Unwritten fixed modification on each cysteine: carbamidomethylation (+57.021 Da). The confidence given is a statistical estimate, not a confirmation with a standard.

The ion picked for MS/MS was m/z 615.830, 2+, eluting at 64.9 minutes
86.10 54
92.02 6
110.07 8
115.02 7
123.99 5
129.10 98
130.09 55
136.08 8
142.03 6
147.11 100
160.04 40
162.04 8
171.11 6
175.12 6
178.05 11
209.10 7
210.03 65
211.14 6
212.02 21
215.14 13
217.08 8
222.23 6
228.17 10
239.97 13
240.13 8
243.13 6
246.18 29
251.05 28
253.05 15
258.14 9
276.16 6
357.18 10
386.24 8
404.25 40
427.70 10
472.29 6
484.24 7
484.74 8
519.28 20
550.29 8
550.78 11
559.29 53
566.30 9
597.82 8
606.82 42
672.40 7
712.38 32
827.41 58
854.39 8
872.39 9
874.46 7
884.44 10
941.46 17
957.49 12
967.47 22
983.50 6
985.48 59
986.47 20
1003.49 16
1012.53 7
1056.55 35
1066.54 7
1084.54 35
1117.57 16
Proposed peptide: IPVRMDDGTVK, probability 99%
PTMs: none | Formula: C52H91N15O17S | Calculated monoisotopic mass: 1229.6438 Da | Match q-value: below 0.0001 | Protein's organism: Staphylococcus aureus | Observed mass: 1229.645 Da | Order not fixed by the main ion series: V3-D6, G8-T9
Peak annotations: 86.10 [imm L/I]; 129.10 [y1-H2O]; 130.09 [y1-NH3]; 147.11 [y1]; 211.14 [b2]; 228.17 [y2-H2O]; 240.13 [int(GTV-H2O)]; 246.18 [y2]; 258.14 [int(GTV)]; 386.24 [y4-H2O]; 404.25 [y4]; 484.24 [b9-H2O++]; 484.74 [b9-H2O++ iso1]; 519.28 [y5]; 550.78 [y10-NH3++]; 559.29 [y10++]; 606.82 [parent-H2O++]; 712.38 [b6]; 827.41 [b7]; 957.49 [a9]; 967.47 [b9-H2O]; 985.48 [b9]; 1003.49 [y9-NH3]; 1056.55 [a10]; 1066.54 [b10-H2O]; 1084.54 [b10]; 1117.57 [y10]

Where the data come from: Sample species: Staphylococcus aureus. Sample conditions: material: cytoplasmic proteins; method: label-free nanoLC-MS/MS. Protease for the digest: trypsin.